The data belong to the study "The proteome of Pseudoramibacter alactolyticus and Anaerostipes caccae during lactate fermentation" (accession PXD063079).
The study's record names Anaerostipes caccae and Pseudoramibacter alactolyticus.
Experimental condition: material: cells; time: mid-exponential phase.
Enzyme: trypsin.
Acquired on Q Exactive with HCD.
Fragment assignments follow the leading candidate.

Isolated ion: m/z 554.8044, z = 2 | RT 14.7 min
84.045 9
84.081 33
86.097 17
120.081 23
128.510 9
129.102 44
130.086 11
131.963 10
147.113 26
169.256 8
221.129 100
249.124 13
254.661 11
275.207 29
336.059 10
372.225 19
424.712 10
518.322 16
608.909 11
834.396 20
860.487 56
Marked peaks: 84.081 -> Imm-K-NH3, 86.097 -> Imm-L/I, 120.081 -> Imm-F, 129.102 -> y1-H2O, 130.086 -> y1-NH3, 147.113 -> y1, 221.129 -> a2, 249.124 -> b2, 275.207 -> y2, 372.225 -> y3-H2O, 518.322 -> y4, 834.396 -> b7, 860.487 -> y7
Best candidate: TFDNIKDKK - very high, 99%
PTMs: none | Molecular formula: C49H81N13O16 | Error: +1.6 ppm | Explained intensity: 84% | Cleavages seen: 4 of 8 | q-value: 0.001 | Protein: ABC transporter, substrate-binding protein, family 3 (ANACAC_00234, B0M9L5) | Protein's organism: Anaerostipes caccae | Neutral mass: 1107.594 Da | Order not shown by the fragments: T1-F2, D3-I5, K6-D7